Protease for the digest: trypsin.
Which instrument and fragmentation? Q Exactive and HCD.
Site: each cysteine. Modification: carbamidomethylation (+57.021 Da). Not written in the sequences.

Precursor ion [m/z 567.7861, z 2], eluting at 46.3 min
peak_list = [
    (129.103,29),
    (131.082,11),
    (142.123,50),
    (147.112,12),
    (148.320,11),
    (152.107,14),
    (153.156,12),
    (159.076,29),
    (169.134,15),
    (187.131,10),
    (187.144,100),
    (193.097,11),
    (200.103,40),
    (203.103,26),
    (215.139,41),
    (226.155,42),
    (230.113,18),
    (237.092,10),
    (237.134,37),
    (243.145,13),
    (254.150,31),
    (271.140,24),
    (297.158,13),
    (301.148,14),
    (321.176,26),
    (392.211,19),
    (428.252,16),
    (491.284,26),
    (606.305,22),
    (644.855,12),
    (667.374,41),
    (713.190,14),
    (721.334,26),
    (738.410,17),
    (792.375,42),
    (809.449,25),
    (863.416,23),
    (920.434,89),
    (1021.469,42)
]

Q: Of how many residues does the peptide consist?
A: It contains 12 residues.

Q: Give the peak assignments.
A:
129.103  y1-H2O
131.082  int TG-CO
147.112  y1
159.076  int TG
187.144  a2
200.103  int GAA
215.139  b2
230.113  int TGA
254.150  b3-H2O
301.148  int TGAA
321.176  y3
392.211  y4
491.284  y5
606.305  y6
721.334  y7
792.375  y8
863.416  y9
920.434  y10
1021.469  y11

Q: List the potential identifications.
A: ITGAAN[Deamidated]DVASSK (very high, 99%)

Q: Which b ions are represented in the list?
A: b2.

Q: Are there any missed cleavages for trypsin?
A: None present.